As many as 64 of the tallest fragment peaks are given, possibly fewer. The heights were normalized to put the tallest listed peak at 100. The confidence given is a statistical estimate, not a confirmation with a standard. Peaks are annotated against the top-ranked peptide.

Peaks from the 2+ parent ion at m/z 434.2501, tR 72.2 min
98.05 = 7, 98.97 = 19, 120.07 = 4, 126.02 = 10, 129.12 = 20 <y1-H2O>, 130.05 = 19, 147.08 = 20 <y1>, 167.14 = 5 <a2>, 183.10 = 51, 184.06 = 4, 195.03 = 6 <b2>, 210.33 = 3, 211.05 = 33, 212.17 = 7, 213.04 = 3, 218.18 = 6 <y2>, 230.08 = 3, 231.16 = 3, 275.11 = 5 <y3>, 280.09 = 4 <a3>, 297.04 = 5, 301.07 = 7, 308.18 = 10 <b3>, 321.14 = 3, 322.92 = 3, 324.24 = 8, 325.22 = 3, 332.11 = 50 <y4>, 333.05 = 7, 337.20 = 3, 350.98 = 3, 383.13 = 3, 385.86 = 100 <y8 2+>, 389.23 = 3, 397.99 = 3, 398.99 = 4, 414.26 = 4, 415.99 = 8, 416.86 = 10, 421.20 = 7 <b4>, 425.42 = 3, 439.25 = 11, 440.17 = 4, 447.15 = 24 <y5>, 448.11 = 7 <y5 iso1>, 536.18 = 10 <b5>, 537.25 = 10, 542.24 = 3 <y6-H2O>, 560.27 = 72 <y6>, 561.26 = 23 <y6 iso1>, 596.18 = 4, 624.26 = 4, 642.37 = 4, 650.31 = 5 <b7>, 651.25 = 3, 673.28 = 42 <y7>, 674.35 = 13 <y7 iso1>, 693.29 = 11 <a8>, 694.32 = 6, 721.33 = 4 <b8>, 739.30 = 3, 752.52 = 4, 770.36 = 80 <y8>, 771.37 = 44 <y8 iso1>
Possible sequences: {"PPLIDGGAK": "50%", "PPIIDGGAK": "50%"}
Leucine and isoleucine cannot be told apart here.
Neutral mass: 866.486 Da

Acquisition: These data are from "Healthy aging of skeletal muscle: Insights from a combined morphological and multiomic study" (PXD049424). Sample species: Homo sapiens. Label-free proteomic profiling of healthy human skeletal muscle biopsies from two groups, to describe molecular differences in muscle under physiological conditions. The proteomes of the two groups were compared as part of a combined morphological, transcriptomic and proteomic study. The sample: material: skeletal muscle biopsy; clinical group: healthy (no neuromuscular disorder); extract: whole tissue protein lysate, tryptic digest. Digestion protease: trypsin. These are HCD spectra acquired on Orbitrap Fusion Lumos. The fragment scans are low resolution (about ±0.5 m/z).